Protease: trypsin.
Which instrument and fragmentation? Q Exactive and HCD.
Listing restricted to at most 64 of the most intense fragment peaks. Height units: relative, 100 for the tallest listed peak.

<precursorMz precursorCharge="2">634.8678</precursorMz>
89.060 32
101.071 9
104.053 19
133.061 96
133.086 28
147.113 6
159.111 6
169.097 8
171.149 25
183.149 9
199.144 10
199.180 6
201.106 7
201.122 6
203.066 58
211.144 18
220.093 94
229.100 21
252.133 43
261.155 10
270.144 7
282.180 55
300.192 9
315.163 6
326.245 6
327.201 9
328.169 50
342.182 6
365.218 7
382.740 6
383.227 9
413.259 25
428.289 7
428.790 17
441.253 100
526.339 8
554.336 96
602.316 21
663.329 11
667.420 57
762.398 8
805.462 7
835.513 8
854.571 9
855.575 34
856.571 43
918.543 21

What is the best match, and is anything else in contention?
IPMVLIPATLSN, probability 0.99

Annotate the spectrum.
104.053 Imm-M, 133.061 y1, 169.097 internal PA, 183.149 a2, 201.106 internal PM-CO, 201.122 internal LS, 203.066 y2-NH3, 211.144 b2, 220.093 y2, 229.100 internal PM, 252.133 internal PAT-H2O, 270.144 internal PAT, 282.180 internal IPA, 315.163 y3-H2O, 326.245 internal VLI, 328.169 internal PMV, 342.182 b3, 383.227 internal IPAT, 413.259 a4, 441.253 b4, 526.339 a5, 554.336 b5, 602.316 y6, 667.420 b6, 835.513 b8, 918.543 b9-H2O